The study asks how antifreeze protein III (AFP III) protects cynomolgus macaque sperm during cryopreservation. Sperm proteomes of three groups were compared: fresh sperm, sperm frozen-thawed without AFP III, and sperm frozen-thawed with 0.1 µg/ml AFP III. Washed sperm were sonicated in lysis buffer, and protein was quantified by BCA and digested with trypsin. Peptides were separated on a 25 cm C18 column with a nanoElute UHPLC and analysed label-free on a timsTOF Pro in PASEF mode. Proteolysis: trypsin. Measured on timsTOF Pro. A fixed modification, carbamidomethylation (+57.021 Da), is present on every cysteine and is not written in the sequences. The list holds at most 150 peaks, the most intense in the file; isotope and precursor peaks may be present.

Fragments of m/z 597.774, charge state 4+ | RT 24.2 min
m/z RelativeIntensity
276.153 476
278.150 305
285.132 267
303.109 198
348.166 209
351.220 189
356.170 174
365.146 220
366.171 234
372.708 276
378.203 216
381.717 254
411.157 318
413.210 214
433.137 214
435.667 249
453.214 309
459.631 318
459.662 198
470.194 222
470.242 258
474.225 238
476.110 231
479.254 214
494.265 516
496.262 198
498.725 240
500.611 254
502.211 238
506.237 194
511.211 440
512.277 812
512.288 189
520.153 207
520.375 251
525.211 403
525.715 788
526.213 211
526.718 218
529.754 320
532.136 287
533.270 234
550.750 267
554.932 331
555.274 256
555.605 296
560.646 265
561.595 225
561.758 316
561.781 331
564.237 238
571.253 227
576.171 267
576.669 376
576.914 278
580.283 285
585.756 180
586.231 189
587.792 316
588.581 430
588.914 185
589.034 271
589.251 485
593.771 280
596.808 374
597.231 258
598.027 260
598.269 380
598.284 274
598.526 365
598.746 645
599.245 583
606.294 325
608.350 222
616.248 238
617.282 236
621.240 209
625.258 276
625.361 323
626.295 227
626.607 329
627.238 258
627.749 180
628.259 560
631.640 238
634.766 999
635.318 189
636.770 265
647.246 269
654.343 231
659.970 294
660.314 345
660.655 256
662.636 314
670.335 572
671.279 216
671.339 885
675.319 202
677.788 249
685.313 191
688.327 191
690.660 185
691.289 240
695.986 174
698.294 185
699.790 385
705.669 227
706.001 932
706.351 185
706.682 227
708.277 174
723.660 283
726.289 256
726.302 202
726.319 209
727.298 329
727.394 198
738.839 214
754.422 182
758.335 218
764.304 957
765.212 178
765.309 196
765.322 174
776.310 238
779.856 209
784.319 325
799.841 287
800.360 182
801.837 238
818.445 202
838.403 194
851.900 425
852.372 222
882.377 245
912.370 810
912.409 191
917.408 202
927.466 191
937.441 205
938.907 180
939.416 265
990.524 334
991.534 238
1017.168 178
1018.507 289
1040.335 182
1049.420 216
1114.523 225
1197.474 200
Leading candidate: GSEHSLDGEHFAMEVHIVHEK
Chance of being right: 99%
Other candidates: none found
Modified residues: none
Share of listed intensity explained: 27%
Stretches of unproven order: G1-E3, S5-D7, G8-E9, F11-M13, E20-K21
Explained peaks:
764.304,b14++
512.277,y4+
912.370,b9+
670.335,y11++
494.265,y4-H2O+
276.153,y2+
588.581,b16+++
525.211,b10++
699.790,b13++
990.524,y8+
554.932,y14+++
625.361,y5+
411.157,b4+
587.792,y10-H2O++
659.970,y17+++
372.708,y6-H2O++
625.258,b12-H2O++
939.416,b17++ isotope
381.717,y6++
882.377,b16++
991.534,y8+ isotope
366.171,EVH internal
705.669,y18+++
608.350,y5-NH3+
1049.420,b10+
413.210,y3+
479.254,EVHI internal
348.166,EVH-H2O internal
937.441,y16-NH3++
726.302,b7+
588.914,b16+++ isotope
938.907,b17++
356.170,HFA internal
708.277,b7-H2O+
765.322,b8-H2O+